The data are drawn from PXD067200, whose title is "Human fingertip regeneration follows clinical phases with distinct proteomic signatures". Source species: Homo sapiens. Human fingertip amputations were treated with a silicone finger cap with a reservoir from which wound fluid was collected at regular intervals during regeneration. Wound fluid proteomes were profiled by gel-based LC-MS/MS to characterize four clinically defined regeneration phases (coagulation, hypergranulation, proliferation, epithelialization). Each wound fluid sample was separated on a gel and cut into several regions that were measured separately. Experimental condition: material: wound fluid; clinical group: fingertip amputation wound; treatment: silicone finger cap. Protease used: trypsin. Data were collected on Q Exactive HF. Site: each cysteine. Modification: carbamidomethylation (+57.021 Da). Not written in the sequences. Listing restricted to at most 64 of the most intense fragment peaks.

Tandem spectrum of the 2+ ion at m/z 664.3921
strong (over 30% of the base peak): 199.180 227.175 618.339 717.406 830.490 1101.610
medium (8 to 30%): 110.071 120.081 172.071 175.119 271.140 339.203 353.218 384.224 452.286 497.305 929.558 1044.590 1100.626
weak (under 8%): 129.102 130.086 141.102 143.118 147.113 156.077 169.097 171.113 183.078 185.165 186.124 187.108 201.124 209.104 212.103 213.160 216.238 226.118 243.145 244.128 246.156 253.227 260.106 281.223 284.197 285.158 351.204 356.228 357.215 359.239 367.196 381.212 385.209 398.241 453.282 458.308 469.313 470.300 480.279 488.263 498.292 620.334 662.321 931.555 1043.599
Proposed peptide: LLGN[+0.9840]VLVCVLAR
P(correct): 95%
Modifications: deamidation on N4; Molecular formula: C59H106N16O16S; Monoisotopic mass: 1326.7693 Da; Mass error: +0.2 ppm; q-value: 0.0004; Protein: Hemoglobin subunit delta (HBD, P02042); Location: 106-117; Residues whose order the peaks leave open: none
Interpreted peaks:
ion	m/z
LG-CO internal	143.118
LG internal	171.113
y1	175.119
VL-CO internal	185.165
a2	199.180
VL internal	213.160
b2	227.175
y2	246.156
VC internal	260.106
b3	284.197
y3	359.239
b4-H2O	381.212
LGN[+0.9840]V internal	385.209
y4	458.308
a5	470.300
b5-H2O	480.279
b5	498.292
y5	618.339
y6	717.406
y7	830.490
y8	929.558
y9	1044.590
y10	1101.610